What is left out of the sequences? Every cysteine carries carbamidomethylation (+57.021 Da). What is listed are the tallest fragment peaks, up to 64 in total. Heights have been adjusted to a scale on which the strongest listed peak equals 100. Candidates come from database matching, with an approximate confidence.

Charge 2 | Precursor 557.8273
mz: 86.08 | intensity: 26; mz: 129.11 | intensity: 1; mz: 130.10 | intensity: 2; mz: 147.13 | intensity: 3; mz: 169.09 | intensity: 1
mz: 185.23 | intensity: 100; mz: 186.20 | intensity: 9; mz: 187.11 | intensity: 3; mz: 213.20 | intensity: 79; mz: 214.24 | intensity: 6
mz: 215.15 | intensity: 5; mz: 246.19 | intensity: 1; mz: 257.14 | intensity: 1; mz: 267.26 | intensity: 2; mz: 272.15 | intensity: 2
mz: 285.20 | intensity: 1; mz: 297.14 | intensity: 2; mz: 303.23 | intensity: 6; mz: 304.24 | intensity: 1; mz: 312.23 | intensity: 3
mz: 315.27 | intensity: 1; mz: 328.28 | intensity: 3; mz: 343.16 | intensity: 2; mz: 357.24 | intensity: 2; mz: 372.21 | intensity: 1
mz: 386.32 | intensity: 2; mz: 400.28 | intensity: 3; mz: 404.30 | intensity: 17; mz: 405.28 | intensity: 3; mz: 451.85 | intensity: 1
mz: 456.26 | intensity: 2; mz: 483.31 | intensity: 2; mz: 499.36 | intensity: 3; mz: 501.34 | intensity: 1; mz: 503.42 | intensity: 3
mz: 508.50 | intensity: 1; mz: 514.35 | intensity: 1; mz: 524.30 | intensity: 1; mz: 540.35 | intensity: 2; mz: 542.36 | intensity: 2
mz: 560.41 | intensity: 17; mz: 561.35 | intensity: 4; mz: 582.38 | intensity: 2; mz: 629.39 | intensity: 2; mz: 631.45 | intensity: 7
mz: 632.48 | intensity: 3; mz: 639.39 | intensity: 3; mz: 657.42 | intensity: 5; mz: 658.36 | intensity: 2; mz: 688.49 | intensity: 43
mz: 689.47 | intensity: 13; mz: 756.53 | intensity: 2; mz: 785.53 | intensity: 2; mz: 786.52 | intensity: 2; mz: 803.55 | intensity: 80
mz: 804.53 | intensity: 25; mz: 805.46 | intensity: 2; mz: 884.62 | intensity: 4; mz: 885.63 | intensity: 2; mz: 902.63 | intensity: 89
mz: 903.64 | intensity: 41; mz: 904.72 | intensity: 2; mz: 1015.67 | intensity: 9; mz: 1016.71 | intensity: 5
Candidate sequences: {"VLQEQIKEK": 0.90}
Elemental formula: C49H87N13O16
Calculated monoisotopic mass: 1113.6394 Da
Precursor mass error: +0.6 ppm
Explained peaks:
* 86.08 = immonium L/I
* 147.13 = y1
* 185.23 = a2
* 213.20 = b2
* 386.32 = y3-H2O
* 404.30 = y3
* 405.28 = y3 isotope
* 884.62 = y7-H2O
* 902.63 = y7
* 903.64 = y7 isotope
* 1015.67 = y8
* 1016.71 = y8 isotope

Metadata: Protease for the digest: trypsin. Instrument: Orbitrap Eclipse. Fragment m/z values are accurate only to about 0.5.